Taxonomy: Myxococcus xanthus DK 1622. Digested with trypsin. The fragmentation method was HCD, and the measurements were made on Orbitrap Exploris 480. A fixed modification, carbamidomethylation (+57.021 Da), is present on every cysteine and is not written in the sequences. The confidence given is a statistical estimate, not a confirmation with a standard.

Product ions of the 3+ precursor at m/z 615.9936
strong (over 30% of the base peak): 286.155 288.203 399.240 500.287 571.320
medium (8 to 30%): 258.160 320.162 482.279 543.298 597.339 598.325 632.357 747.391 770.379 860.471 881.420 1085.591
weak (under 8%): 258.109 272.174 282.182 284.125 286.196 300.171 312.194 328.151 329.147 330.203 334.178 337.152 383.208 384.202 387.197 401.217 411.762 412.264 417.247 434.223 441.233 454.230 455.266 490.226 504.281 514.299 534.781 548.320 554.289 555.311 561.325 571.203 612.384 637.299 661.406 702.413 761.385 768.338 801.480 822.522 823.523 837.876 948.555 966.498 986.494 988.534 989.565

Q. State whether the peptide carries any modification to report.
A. None to report.

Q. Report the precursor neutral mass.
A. With 1.00728 as the proton mass, (m/z − 1.00728) × 3 = 1844.959 Da.

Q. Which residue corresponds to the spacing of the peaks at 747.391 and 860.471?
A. The residue mass of leucine or isoleucine (L/I) is 113.084, which matches the gap of 113.080.

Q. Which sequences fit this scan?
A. VGYLAQEPQLDASLDVK (firm)

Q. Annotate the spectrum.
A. 320.162 -> b3, 504.281 -> b5, 534.781 -> y10-NH3 2+, 543.298 -> y10 2+, 561.325 -> y5, 632.357 -> y6, 747.391 -> y7, 761.385 -> b7, 860.471 -> y8, 986.494 -> b9, 988.534 -> y9, 1085.591 -> y10
Likely co-fragmented peptide: AAIRDENPVLMFEGER (3+, m/z 616.31): 412.264 -> b4, 490.226 -> y4, 637.299 -> y5, 768.338 -> y6, 770.379 -> b7, 881.420 -> y7, 966.498 -> b9